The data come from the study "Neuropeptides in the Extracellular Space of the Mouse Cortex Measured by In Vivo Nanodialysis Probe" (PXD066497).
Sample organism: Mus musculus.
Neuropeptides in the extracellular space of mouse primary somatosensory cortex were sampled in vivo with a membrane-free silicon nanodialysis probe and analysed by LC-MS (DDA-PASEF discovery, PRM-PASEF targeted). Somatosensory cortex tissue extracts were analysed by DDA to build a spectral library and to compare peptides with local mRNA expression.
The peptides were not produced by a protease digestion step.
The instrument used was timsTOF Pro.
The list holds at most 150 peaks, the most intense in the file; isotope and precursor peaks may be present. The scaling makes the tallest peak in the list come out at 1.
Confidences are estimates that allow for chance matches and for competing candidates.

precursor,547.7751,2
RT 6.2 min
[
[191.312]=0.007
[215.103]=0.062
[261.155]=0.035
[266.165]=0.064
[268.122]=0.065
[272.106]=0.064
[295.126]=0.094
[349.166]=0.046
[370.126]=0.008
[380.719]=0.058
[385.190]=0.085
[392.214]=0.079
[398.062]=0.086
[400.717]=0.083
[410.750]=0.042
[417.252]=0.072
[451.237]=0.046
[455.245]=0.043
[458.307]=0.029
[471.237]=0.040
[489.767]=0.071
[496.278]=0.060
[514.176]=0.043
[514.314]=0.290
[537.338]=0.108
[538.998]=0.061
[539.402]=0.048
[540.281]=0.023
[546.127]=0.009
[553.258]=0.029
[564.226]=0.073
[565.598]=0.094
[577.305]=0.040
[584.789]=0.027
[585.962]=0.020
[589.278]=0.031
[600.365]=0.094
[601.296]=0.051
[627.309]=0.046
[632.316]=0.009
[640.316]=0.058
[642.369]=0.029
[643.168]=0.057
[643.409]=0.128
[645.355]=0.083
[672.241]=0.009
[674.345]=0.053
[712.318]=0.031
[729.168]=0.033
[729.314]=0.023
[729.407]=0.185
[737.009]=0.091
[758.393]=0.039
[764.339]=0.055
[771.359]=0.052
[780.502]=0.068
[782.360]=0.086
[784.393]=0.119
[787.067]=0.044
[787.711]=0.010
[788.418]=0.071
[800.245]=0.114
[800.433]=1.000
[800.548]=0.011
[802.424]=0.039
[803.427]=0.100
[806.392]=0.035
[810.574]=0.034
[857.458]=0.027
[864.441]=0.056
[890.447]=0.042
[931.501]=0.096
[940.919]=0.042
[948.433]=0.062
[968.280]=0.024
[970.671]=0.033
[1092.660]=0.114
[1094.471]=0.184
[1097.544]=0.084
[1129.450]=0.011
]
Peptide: YMASQPRNK, 0.99
Elemental formula: C46H75N15O14S
Theoretical neutral mass: 1093.5339 Da
Error: +1.6 ppm
Backbone bonds with an ion: 7 of 8
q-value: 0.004
Protein: Cytochrome c oxidase subunit 7A2-like, mitochondrial (Cox7a2l, Q61387)
Position in protein: 103-111
Organism: Mus musculus
Neutral mass: 1093.536 Da
Fragment ions: 261.155: y2, 392.214: y7-NH3++, 400.717: y7++, 417.252: y3, 514.314: y4, 642.369: y5, 729.407: y6, 800.433: y7, 948.433: b8